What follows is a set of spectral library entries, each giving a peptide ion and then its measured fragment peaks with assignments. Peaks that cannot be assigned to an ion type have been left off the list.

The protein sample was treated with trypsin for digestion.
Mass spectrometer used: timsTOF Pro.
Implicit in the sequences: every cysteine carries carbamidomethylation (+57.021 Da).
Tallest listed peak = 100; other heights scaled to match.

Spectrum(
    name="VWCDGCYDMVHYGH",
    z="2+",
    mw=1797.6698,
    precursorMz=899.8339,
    productMz=np.array([258.1571, 286.1481, 446.1818, 493.1098, 513.2138, 561.2023, 618.2239, 743.3066, 748.2560, 757.2589, 778.2476, 850.2961, 850.7949, 858.3563, 890.8311, 891.3121, 1021.4119, 1181.4277, 1353.4869]),
    intensity=np.array([27, 17, 30, 29, 100, 38, 21, 19, 18, 96, 18, 36, 50, 27, 17, 16, 37, 16, 16]),
    ion=["a2", "b2", "b3", "int. CDGC", "y4", "b4", "b5", "y6", "y12-18^2", "y12^2", "b6", "y13^2", "y13^2 13C", "y7", "p-18^2", "p-17^2", "y8", "y9", "y11"]
)
Conf.: confident

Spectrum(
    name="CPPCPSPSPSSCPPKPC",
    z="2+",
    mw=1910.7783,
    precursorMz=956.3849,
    productMz=np.array([230.0913, 258.0887, 276.0988, 323.2047, 355.1395, 487.1749, 497.1593, 501.2408, 515.1675, 598.2962, 616.2337, 681.2432, 690.2992, 699.2507, 699.3125, 758.3220, 818.8367, 827.8480, 828.3460, 845.3574, 876.3727, 876.8705, 883.3323, 947.3789, 947.8853, 1029.4379, 1116.4668, 1154.4574, 1213.5382, 1296.4727, 1314.4863, 1397.6040]),
    intensity=np.array([7, 15, 6, 31, 11, 21, 9, 8, 97, 100, 13, 7, 6, 51, 6, 16, 14, 66, 86, 10, 20, 39, 21, 29, 67, 24, 12, 9, 8, 11, 36, 33]),
    ion=["a2", "b2", "y2", "int. PPK", "b3", "a4", "b4-18", "y4", "b4", "y5", "int. PSPSSC", "b6-18", "y13-18^2", "b6", "y13^2", "y6", "b15^2", "y15^2", "y15^2 13C", "y7", "y16^2", "y16^2 13C", "b8", "p-18^2", "p-17^2", "y9", "y10", "b11", "y11", "b12-18", "b12", "y13"]
)
Conf.: confident